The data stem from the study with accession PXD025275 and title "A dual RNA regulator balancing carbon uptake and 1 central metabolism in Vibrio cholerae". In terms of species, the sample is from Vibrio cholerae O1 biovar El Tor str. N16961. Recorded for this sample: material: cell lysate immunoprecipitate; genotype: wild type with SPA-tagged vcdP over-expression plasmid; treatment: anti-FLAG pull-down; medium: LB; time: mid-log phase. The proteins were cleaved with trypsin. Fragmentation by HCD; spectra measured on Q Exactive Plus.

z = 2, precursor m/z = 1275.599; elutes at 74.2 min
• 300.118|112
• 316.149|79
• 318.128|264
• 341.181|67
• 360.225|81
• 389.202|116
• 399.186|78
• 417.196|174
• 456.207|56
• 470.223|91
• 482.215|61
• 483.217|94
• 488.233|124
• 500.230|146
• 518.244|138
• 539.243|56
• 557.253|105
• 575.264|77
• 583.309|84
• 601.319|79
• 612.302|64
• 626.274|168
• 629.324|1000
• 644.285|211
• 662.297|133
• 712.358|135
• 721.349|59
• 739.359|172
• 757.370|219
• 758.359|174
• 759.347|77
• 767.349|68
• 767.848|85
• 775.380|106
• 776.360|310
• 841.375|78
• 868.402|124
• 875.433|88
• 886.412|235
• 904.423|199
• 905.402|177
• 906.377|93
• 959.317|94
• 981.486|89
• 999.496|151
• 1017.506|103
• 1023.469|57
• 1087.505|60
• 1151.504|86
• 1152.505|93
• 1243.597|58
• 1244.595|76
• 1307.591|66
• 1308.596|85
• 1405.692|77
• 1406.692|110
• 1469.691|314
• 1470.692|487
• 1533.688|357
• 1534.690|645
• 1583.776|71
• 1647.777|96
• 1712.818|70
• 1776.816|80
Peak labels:
* 360.225 = y3
* 629.324 = y6
* 776.360 = y7
* 875.433 = y8
* 1151.504 = y10
* 1307.591 = y12
* 1533.688 = y14
* 767.349 = y14(2+)
* 318.128 = b3
* 417.196 = b4
* 518.244 = b5
* 575.264 = b6
* 662.297 = b7
* 775.380 = b8
* 904.423 = b9
* 1017.506 = b10
* 1243.597 = b12
* 612.302 = y6-17
* 712.358 = y7-64
* 1087.505 = y10-64
* 1469.691 = y14-64
* 300.118 = b3-18
* 399.186 = b4-18
* 500.230 = b5-18
* 557.253 = b6-18
* 644.285 = b7-18
* 757.370 = b8-18
* 886.412 = b9-18
* 999.496 = b10-18
* 389.202 = a4
* 316.149 = internal-TDV
* 483.217 = internal-PGDNV
* 767.848 = y14(2+)+i
* 1152.505 = y10+i
* 1244.595 = b12+i
* 1308.596 = y12+i
* 1470.692 = y14-64+i
* 1534.690 = y14+i
Rank 1: TTDVTGSIELPEGVEM(ox)VM(ox)PGDNVK (confidence 0.99)
Modified residues: oxidation on M16 and oxidation on M18
Molecular formula: C106H176N26O42S2
Calculated monoisotopic mass: 2549.1877 Da
Share of listed intensity explained: 74%
Bonds covered: 14 of 23
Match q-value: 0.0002
Precursor neutral mass: 2549.183 Da